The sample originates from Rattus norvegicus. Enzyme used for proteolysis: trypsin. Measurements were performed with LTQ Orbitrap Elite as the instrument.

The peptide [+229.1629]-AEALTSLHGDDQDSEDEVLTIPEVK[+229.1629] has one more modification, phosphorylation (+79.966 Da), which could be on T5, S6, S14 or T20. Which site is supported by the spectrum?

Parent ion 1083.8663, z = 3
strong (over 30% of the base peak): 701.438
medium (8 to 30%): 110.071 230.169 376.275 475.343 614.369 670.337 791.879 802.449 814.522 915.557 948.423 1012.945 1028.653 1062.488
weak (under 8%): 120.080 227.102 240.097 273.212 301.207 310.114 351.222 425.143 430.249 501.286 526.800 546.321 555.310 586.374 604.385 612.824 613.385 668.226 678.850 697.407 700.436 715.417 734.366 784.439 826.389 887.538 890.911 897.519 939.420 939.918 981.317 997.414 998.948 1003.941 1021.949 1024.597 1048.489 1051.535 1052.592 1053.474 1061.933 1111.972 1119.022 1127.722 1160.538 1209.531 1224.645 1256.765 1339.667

S14 fits b16(2+) at 997.414, y7 at 1028.653 and b17(2+) at 1061.933; the alternative, T20, fails to. b11(2+) at 670.337, b13(2+) at 791.879 and b6 at 802.449: consistent with S14, not with S6. Ion(s) b11(2+) at 670.337, b13(2+) at 791.879 and b6 at 802.449: match for S14, no match for T5. The modification resides on S14; written in full, [+229.1629]-AEALTSLHGDDQDS[+79.9663]EDEVLTIPEVK[+229.1629].

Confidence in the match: very high
Ion assignments: 701.438 y4, 1012.945 b17-98(2+), 376.275 y1, 948.423 b16-98(2+), 475.343 y2, 230.169 intact tag, 802.449 b6, 814.522 y5, 110.071 imm. H, 791.879 b13(2+), 1028.653 y7, 670.337 b11(2+), 1062.488 b18-98(2+), 614.369 b4, 1052.592 b8, 897.519 b7-18, 715.417 b5, 734.366 b12(2+), 826.389 b14-98(2+), 501.286 b3, 1061.933 b17(2+), 430.249 b2, 784.439 b6-18, 604.385 y3, 890.911 b15-98(2+), 612.824 b10(2+), 997.414 b16(2+), 1119.022 b19-98(2+), 301.207 b1, 1339.667 b11, 526.800 b8(2+), 555.310 b9(2+), 227.102 int PE, 351.222 y4(2+), 1127.722 y8, 1024.597 a8, 586.374 y3-18, 1224.645 b10, 1256.765 y9, 425.143 int HGDD, 1209.531 b20-18(2+), 697.407 b5-18, 273.212 a1, 310.114 int HGD